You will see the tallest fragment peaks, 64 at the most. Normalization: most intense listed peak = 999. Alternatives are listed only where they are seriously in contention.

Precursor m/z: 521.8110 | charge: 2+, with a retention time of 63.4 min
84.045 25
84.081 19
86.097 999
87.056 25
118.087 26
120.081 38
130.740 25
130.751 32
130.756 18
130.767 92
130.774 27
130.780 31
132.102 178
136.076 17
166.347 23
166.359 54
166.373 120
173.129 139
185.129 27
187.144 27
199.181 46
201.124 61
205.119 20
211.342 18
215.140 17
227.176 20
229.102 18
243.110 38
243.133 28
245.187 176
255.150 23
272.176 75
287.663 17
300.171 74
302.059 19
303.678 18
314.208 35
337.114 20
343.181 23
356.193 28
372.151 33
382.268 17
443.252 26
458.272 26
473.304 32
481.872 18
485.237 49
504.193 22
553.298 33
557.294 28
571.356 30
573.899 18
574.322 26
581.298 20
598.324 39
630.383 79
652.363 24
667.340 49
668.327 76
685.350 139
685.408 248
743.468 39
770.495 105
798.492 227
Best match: SLIENQILL (very strong)
Formula: C47H83N11O15
Monoisotopic mass: 1041.6070 Da
Mass error: +0.4 ppm
Source protein: Protein WWC2 (WWC2, Q6AWC2)
Organism: Homo sapiens
Measured neutral mass: 1041.607 Da
Ions assigned: 132.10 y1, 245.19 y2, 201.12 b2, 314.21 b3, 443.25 b4, 557.29 b5, 685.35 b6, 227.18 y2-H2O, 667.34 b6-H2O, 668.33 b6-NH3, 173.13 a2, 215.14 IE-CO internal, 243.11 NQ internal, 243.13 IE internal, 356.19 NQI internal, 372.15 ENQ internal, 485.24 IENQ internal, 84.05 imm. E-H2O, 86.10 imm. L/I, 87.06 imm. N

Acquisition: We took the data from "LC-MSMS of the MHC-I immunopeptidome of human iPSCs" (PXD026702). This one is from Homo sapiens. The analysis was done without digesting the sample with a protease. Measurements were performed with Q Exactive HF as the instrument.